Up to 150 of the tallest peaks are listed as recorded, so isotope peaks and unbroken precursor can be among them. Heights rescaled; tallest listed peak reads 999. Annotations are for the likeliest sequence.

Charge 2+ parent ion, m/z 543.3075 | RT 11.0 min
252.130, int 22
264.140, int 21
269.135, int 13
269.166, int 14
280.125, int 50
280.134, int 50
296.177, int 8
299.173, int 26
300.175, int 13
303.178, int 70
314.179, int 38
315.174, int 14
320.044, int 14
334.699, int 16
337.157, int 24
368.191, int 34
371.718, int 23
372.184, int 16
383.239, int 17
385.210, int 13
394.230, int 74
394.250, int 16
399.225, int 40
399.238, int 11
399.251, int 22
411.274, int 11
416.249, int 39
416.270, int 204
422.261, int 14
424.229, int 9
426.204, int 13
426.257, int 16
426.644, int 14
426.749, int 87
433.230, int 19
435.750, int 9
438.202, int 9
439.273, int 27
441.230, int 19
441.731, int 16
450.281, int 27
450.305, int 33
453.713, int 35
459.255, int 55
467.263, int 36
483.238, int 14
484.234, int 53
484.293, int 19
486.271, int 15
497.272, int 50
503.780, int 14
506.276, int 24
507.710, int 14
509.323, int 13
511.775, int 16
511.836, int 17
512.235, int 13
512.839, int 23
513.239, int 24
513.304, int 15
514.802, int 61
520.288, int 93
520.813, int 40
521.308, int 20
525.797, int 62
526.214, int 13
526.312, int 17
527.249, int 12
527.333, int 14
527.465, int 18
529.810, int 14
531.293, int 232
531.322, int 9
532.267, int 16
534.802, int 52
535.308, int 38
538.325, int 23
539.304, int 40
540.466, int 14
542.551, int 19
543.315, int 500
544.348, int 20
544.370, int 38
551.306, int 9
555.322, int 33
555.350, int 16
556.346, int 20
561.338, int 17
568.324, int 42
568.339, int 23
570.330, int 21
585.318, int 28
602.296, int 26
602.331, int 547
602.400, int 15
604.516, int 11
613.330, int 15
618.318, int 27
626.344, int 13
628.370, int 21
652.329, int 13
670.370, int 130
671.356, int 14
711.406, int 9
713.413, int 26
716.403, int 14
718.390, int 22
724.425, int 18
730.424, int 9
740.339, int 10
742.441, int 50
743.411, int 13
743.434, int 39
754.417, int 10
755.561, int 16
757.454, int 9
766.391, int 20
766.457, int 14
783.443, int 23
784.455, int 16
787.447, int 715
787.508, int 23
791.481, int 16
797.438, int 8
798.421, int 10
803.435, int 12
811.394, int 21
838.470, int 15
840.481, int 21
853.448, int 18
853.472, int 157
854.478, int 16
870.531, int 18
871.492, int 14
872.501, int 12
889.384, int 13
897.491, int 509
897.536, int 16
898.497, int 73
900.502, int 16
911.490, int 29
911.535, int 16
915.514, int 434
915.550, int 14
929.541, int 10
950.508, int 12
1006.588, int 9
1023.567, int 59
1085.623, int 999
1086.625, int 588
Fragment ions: 303.178 [y(2) +QR] | 416.270 [y(3) +I] | 531.293 [y(4) +D] | 602.331 [y(5) +A] | 787.447 [y(6) +K(+57.02)] | 394.230 [y(6)^2+] | 915.514 [y(7) +Q] | 514.802 [y(8)^2+ +I] | 299.173 [b(3) +GIQ] | 484.293 [b(4) +K(+57.02)] | 555.322 [b(5) +A] | 670.370 [b(6) +D] | 783.443 [b(7) +I] | 911.490 [b(8) +Q] | 399.238 [y(3)-17] | 897.491 [y(7)-18] | 467.263 [b(4)-17] | 269.166 [b(5)-18^2+] | 527.333 [a(5)] | 534.802 [parent-17^2+] | 543.315 [parent^2+] | 535.308 [parent-17^2+ iso1] | 898.497 [y(7)-18 iso1]
Peptide call: GIQK(+57.02)ADIQR (probable, 90%)
PTMs: carbamidomethylation on K4 | Formula: C45H80N16O15 | Theoretical neutral mass: 1084.5989 Da | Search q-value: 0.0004 | Precursor neutral mass: 1084.600 Da | Order not shown by the fragments: none

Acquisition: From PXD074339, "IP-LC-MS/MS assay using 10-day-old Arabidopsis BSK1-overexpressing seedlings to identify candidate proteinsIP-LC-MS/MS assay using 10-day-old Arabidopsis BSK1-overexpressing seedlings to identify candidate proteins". Organism(s): Arabidopsis thaliana. Cleavage enzyme: trypsin. Fragmentation by CID; spectra measured on timsTOF Pro.